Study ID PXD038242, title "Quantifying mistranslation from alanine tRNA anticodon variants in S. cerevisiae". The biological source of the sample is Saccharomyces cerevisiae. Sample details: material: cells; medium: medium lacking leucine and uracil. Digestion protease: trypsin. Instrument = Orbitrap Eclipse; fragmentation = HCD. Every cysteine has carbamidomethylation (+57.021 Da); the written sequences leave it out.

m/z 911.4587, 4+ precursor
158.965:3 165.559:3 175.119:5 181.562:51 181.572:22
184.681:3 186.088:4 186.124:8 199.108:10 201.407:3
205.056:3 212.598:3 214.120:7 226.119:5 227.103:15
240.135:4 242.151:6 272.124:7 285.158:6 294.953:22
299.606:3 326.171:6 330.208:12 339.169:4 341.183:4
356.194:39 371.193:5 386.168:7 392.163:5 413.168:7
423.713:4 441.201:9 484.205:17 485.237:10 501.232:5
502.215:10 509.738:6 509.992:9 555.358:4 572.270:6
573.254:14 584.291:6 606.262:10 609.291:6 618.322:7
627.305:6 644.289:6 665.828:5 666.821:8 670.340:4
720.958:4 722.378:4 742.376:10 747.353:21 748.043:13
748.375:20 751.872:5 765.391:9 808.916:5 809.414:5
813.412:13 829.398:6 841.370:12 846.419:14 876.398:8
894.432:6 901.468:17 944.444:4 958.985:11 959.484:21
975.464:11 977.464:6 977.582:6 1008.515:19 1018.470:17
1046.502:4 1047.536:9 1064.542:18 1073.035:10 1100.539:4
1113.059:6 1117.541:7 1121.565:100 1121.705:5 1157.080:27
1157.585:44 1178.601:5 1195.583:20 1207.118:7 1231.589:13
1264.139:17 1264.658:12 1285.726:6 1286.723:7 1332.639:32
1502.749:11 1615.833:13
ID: ANK[Acetyl]PMYVDGVNVAPEVDSVLK[Acetyl]HMK[Acetyl]EFSEQVR (confidence 70%); alternatively [Acetyl]-ANKPMYVDGVNVAPEVDSVLK[Acetyl]HMK[Acetyl]EFSEQVR (confidence 5%)
The fragments leave the site open.
Measured neutral mass: 3641.806 Da
Peaks accounted for (first sequence): 175.119 y1 +R | 618.322 y5 | 765.391 y6 +F | 894.432 y7 +E | 1064.542 y8 +K[Acetyl] | 1195.583 y9 +M | 1332.639 y10 +H | 666.821 y10²⁺ | 1502.749 y11 +K[Acetyl] | 751.872 y11²⁺ | 1615.833 y12 +L | 901.468 y14²⁺ +SV | 958.985 y15²⁺ +D | 1008.515 y16²⁺ +V | 1073.035 y17²⁺ +E | 1121.565 y18²⁺ +P | 748.043 y18³⁺ | 1157.080 y19²⁺ +A | 186.088 b2 +AN | 356.194 b3 +K[Acetyl] | 584.291 b5 +PM | 747.353 b6 +Y | 846.419 b7 +V | 423.713 b7²⁺ | 1018.470 b9 +DG | 509.738 b9²⁺ | 1117.541 b10 +V | 1231.589 b11 +N | 665.828 b12²⁺ +V | 1113.059 y18-NH3²⁺ | 339.169 b3-NH3 | 829.398 b7-NH3 | 186.124 internal VN-CO | 199.108 internal PE-CO | 214.120 internal VN | 227.103 internal PE | 272.124 internal VDG | 285.158 internal NK[Acetyl] | 326.171 internal PEV | 371.193 internal VDGV | 386.168 internal DGVN | 392.163 internal PMY | 441.201 internal PEVD | 606.262 internal PMYVD | 627.305 internal PEVDSV | 748.375 y18³⁺ 13C | 959.484 y15²⁺ 13C | 1157.585 y19²⁺ 13C